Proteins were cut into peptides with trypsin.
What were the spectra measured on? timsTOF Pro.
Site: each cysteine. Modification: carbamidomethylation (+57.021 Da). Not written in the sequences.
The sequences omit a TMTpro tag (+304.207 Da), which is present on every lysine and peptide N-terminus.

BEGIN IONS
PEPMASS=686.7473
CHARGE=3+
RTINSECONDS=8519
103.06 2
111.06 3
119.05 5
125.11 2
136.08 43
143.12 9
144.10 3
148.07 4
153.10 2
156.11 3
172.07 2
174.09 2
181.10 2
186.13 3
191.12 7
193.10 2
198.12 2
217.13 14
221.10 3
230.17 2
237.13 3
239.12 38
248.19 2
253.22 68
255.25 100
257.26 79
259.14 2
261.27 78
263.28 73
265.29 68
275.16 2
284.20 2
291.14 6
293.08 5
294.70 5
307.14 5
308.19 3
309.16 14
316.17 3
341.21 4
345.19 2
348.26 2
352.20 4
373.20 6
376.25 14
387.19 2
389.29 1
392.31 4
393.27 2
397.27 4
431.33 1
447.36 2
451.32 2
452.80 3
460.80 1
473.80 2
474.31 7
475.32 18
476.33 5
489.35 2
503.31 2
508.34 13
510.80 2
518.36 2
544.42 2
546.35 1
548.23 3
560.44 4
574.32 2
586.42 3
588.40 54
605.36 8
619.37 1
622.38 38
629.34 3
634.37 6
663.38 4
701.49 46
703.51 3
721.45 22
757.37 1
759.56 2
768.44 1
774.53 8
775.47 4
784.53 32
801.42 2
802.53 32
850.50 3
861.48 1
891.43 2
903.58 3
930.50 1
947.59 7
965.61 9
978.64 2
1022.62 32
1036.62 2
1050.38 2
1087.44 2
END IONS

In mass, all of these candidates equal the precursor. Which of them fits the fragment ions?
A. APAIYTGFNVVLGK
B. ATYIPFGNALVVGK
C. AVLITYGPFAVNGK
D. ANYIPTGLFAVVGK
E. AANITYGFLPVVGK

Choice C, AVLITYGPFAVNGK. Match counts for b and y ions: 3 for A, 4 for B, 12 for C, 3 for D and 4 for E.

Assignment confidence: almost certain
Labelled peaks: {"136.08": "imm. Y", "348.26": "a1", "376.25": "b1", "451.32": "y1", "475.32": "b2", "508.34": "y2", "588.40": "b3", "605.36": "y3-17", "622.38": "y3", "701.49": "b4", "721.45": "y4", "774.53": "a5", "775.47": "y5-17", "784.53": "b5-18", "802.53": "b5", "947.59": "b6-18", "965.61": "b6", "1022.62": "b7", "1036.62": "y7"}